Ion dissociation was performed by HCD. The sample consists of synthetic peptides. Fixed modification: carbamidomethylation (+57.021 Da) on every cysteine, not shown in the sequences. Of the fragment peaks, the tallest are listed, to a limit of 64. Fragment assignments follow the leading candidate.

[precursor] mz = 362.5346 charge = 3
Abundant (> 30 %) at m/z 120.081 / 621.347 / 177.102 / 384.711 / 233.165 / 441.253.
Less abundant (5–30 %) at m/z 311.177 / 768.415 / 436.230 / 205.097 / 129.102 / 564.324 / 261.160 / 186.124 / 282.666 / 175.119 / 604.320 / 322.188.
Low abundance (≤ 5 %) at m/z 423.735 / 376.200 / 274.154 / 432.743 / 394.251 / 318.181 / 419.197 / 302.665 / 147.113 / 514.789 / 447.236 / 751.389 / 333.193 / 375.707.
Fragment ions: 120.081 [imm(F)], 175.119 [y1+], 177.102 [a2+], 186.124 [internal-GK], 205.097 [b2+], 233.165 [internal-FL-CO], 261.160 [internal-FL], 274.154 [y4-NH3++], 282.666 [y4++], 302.665 [y5-NH3++], 311.177 [y5++], 318.181 [b3+], 322.188 [y2+], 333.193 [internal-FGK], 376.200 [y6-NH3++], 384.711 [y6++], 432.743 [y7-NH3++], 436.230 [y3+], 441.253 [y7++], 447.236 [b4-H2O+], 514.789 [y8++], 564.324 [y4+], 604.320 [y5-NH3+], 621.347 [y5+], 751.389 [y6-NH3+], 768.415 [y6+]
Matches:
* GFLFGKNFR	0.99
Modified residues: none; Monoisotopic mass: 1084.5818 Da; Error: +0.2 ppm; Explained intensity: 96%; Bond coverage: 8 of 8; Precursor neutral mass: 1084.582 Da; Stretches of unproven order: none